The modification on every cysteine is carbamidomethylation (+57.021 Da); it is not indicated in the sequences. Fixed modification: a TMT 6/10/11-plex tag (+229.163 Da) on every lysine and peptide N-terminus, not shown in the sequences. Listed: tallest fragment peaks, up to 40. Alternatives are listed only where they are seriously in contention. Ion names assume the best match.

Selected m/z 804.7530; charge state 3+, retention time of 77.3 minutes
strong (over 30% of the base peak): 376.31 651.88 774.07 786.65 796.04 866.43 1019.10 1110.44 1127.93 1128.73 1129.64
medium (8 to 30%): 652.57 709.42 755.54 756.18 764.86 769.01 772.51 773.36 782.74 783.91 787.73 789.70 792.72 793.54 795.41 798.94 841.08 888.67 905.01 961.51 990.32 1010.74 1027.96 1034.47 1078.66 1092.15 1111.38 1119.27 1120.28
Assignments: 376.31 y1+ +K, 651.88 y7++, 709.42 y8++ +D, 774.07 y9++ +E, 888.67 y11++ +ND, 1034.47 y13++ +YE, 866.43 b5+, 1110.44 b7+ +ED, 841.08 b10++ +VNK, 905.01 b11++ +Q, 961.51 b12++ +L, 1019.10 b13++ +D, 798.94 precursor-H2O+++, 1111.38 b7+ 13C
Putative IDs:
1) DYENDEDVNKQLDK	0.99
Modified residues: only the fixed ones
Elemental formula: C95[13C]12H169N22[15N]3O37
Share of listed intensity explained: 45%
Backbone bonds with an ion: 9 of 13
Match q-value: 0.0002
From protein: Trafficking protein particle complex subunit 3 (TRAPPC3, O43617)
Position in protein: 33-46
Measured neutral mass: 2411.237 Da
Stretches of unproven order: Y2-E3, N4-D5, V8-K10

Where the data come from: The sample was obtained from Homo sapiens. For digestion, trypsin was used. These are CID spectra acquired on Orbitrap Fusion Lumos. Fragments were measured at unit resolution, so match them within 0.5 m/z.